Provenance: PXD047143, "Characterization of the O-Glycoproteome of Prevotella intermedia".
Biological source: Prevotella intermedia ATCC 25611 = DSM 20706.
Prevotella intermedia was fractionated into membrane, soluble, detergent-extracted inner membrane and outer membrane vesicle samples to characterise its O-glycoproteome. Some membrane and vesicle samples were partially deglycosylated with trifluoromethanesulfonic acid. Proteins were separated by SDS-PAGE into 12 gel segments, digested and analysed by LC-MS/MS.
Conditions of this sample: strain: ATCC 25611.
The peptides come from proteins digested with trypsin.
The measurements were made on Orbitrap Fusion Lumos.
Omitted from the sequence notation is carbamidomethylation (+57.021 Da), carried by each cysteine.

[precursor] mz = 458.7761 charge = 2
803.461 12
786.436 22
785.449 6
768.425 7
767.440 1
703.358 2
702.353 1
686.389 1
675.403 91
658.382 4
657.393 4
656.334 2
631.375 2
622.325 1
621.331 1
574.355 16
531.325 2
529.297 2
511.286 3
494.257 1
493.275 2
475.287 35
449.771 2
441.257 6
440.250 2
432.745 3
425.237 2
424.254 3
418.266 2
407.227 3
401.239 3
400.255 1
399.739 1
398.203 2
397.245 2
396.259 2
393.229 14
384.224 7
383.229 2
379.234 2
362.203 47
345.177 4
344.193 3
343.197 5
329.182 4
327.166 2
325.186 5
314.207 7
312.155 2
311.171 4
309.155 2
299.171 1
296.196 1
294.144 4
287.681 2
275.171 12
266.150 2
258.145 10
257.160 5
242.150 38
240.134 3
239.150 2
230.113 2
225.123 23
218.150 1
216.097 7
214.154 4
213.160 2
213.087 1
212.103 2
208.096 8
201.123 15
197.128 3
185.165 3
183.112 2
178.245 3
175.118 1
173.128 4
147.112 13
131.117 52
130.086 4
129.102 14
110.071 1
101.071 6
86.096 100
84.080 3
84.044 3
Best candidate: LQTVLSQK [99%]
Theoretical neutral mass: 915.5389 Da; Precursor error: -1.4 ppm; Explained intensity: 79%; Cleavages seen: 7 of 7; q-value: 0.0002; Neutral mass: 915.538 Da; Order not fixed by the main ion series: none
Identified fragments:
- imm(L/I), 86.096
- y6, 675.403
- y3, 362.203
- b2, 242.150
- y4, 475.287
- b2-NH3, 225.123
- y7-NH3, 786.436
- y5, 574.355
- TV internal, 201.123
- y7-H2O²⁺, 393.229
- y1-H2O, 129.102
- y1, 147.112
- y7, 803.461
- y2, 275.171
- y2-NH3, 258.145
- TVL internal, 314.207
- SQ internal, 216.097
- imm(Q), 101.071
- y7-H2O, 785.449
- b3, 343.197
- y2-H2O, 257.160
- b3-H2O, 325.186
- TV-CO internal, 173.128
- QTV internal, 329.182
- QTV-H2O internal, 311.171
- y6-H2O, 657.393
- a2, 214.154
- y1-NH3, 130.086
- y3-NH3, 345.177
- y6-NH3, 658.382
- imm(Q-NH3), 84.044
- TVLS internal, 401.239
- imm(K-NH3), 84.080
- y3-H2O, 344.193
- VL-CO internal, 185.165
- b4-H2O, 424.254
- p-H2O²⁺, 449.771
- QT internal, 230.113
- TV-H2O internal, 183.112
- VL internal, 213.160
- b4-NH3, 425.237
- QT-H2O internal, 212.103
- y5²⁺, 287.681
- TVL-H2O internal, 296.196